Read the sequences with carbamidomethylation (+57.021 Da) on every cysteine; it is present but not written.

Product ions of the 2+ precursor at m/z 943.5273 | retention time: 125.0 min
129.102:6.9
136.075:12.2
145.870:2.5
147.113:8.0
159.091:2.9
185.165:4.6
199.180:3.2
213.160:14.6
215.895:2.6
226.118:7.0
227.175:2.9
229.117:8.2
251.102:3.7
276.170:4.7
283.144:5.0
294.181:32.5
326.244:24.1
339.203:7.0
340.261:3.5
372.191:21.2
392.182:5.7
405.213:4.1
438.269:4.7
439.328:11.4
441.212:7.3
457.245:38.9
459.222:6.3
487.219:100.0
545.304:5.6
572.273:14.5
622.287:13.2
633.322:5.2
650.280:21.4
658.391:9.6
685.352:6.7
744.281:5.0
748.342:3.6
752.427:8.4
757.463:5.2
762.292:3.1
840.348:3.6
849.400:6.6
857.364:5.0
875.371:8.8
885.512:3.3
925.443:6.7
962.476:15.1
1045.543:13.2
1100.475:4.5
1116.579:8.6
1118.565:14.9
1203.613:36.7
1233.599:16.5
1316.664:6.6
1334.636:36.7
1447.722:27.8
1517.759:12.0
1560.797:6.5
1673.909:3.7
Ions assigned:
276.170,y2
405.213,y3
633.322,y5
748.342,y6
849.400,y7
962.476,y8
1118.565,y10
1233.599,y11
1334.636,y12
1447.722,y13
1560.797,y14
1673.909,y15
213.160,b2
326.244,b3
439.328,b4
185.165,a2
340.261,internal LLI
Candidate sequences: {"VLLIITDGVITDLDETR": "near certain, 99%"}
Modifications: none
Formula: C83H144N20O29
Share of listed intensity explained: 29%
Cleavages seen: 12 of 16
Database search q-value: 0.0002
Protein: Copine-3 (CPNE3, O75131)
Protein positions: 422-438
Species: Homo sapiens
Specificity: one end was not made by the enzyme

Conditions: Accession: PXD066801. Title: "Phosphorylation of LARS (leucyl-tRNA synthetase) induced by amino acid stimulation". Organism of origin: Homo sapiens. The study asks which post-translational modifications leucyl-tRNA synthetase (LARS) acquires when cells are stimulated with amino acids, linked to its lysosomal, mTORC1-activating role. FLAG-tagged LARS expressed in HEK293T cells was affinity-purified after 24 h amino acid starvation or after 1 h amino acid restimulation, and the LARS gel band was analysed for phosphorylation. Recorded for this sample: strain: HEK293T; material: cells; genotype: overexpression of FLAG-tagged LARS; extract: anti-FLAG affinity purification, in-gel digest of LARS band. The digestion used trypsin. Instrument | Orbitrap Eclipse.